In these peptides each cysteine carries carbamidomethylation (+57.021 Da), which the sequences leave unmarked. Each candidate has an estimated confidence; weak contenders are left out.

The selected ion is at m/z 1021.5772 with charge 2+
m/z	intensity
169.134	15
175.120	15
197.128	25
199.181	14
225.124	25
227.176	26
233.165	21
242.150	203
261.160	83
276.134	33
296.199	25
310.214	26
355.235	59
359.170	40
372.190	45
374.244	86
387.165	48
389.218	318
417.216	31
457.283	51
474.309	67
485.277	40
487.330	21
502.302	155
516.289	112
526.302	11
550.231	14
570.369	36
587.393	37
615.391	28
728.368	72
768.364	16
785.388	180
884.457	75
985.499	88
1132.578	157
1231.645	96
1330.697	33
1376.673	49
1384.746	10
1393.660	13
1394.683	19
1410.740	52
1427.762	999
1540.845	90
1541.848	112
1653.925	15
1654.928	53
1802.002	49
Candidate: LQFLLPVVFTVGPDVNQR (confidence 99%)
Chemical formula: C96H152N24O25
Calculated monoisotopic mass: 2041.1360 Da
Error: +1.9 ppm
Intensity explained: 88%
Source protein: Band 7 domain-containing protein (SMACR_07504, A0A8S8ZGI3)
Protein's organism: Sordaria macrospora
Measured neutral mass: 2041.140 Da
What each peak is:
169.13 int PV-CO
175.12 y1
197.13 int PV
199.18 int LL-CO
225.12 b2-NH3
227.18 int LL
233.17 int FL-CO
242.15 b2
261.16 int FL
276.13 int QF
296.20 int PVV
310.21 int LPV
372.19 b3-NH3
374.24 int FLL
389.22 b3
417.22 y3
474.31 a4
485.28 b4-NH3
502.30 b4
516.29 y4
587.39 a5
615.39 b5
728.37 y6
768.36 y7-NH3
785.39 y7
884.46 y8
985.50 y9
1132.58 y10
1231.65 y11
1330.70 y12
1410.74 y13-NH3
1427.76 y13
1540.85 y14
1541.85 y14 M+1
1653.93 y15

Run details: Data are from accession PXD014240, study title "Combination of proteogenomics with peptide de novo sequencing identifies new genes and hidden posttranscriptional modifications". Organism: Sordaria macrospora. Experimental condition: strain: R19027 (wild type); genotype: wild type; genome: PRJNA391581; material: mycelium; time: 7 days; medium: BMM liquid medium; method: trypsin digestion, pH 8. Proteolysis was carried out with trypsin.